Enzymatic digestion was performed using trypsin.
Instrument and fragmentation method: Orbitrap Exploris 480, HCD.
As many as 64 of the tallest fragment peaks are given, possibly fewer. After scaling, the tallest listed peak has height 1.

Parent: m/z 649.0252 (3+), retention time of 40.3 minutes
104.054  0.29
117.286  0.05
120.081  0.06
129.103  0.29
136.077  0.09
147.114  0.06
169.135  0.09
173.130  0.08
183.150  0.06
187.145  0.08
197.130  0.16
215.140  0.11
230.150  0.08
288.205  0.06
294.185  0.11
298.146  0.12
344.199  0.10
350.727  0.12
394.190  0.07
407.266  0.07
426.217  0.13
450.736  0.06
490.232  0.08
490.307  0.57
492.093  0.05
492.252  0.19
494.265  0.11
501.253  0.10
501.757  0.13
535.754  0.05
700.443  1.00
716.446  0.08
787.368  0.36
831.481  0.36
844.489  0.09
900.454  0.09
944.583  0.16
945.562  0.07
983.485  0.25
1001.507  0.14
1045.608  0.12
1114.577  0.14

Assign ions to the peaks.
147.11 [y1+], 294.19 [y2+], 197.13 [y3++], 490.31 [y4+], 700.44 [y6+], 350.73 [y6++], 831.48 [y7+], 944.58 [y8+], 1045.61 [y9+], 230.15 [b2+], 490.23 [b4+], 787.37 [b7+], 394.19 [b7++], 900.45 [b8+], 450.74 [b8++], 1001.51 [b9+], 501.25 [b9++], 1114.58 [b10+], 129.10 [y1-H2O+], 983.49 [b9-H2O+], 492.25 [b9-H2O++], 187.15 [internal IT-CO], 215.14 [internal IT], 344.20 [internal PVF], 407.27 [internal PLPV], 104.05 [imm. M], 120.08 [imm. F]

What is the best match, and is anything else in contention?
TKEMPAEITLMPLPVFK 99%

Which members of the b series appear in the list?
b2, b4, b7, b8, b9 and b10.

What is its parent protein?
Fumarate reductase iron-sulfur subunit (frdB, A0A4P6HL12, Solidesulfovibrio carbinolicus), residues 81 to 97.

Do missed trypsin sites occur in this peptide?
1 missed: after K2.